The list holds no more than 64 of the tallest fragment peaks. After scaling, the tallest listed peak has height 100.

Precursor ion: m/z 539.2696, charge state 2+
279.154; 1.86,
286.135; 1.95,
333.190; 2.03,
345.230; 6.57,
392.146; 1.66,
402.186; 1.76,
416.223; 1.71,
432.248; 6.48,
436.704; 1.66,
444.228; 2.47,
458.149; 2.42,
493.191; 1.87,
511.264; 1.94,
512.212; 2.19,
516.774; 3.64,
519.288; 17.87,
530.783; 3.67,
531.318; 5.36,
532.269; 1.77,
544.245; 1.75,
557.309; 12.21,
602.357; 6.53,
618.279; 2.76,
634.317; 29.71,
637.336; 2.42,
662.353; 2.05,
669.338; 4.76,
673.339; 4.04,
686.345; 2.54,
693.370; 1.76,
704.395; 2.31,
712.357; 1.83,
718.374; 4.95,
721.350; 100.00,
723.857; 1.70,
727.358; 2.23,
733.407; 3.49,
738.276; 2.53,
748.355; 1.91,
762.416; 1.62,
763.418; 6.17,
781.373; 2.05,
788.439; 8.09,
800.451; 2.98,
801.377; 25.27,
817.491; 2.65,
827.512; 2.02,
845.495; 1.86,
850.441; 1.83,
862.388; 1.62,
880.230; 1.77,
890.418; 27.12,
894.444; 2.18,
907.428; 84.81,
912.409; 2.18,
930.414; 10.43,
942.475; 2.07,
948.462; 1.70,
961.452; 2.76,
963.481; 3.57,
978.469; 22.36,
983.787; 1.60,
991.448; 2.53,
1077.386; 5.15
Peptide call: VAWSDSVASR (99%)
Mods: none | Error: -0.4 ppm | Share of listed intensity explained: 54% | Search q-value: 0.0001 | Neutral mass: 1076.525 Da
Interpreted peaks: 333.190: y3 | 519.288: y5 | 634.317: y6 | 721.350: y7 | 907.428: y8 | 978.469: y9 | 444.228: b4 | 961.452: y9-17

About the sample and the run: organism=Phytophthora nicotianae. The sample: material: zoospore flagella membrane fraction; time: zoospore stage; medium: V8 liquid medium, then 2% water agar for 7 days, zoospores released in water; extract: membrane-enriched (Mem-PER), SDS-PAGE gel band in-gel tryptic digest. Protease for the digest: trypsin. Analysis was carried out on timsTOF Pro.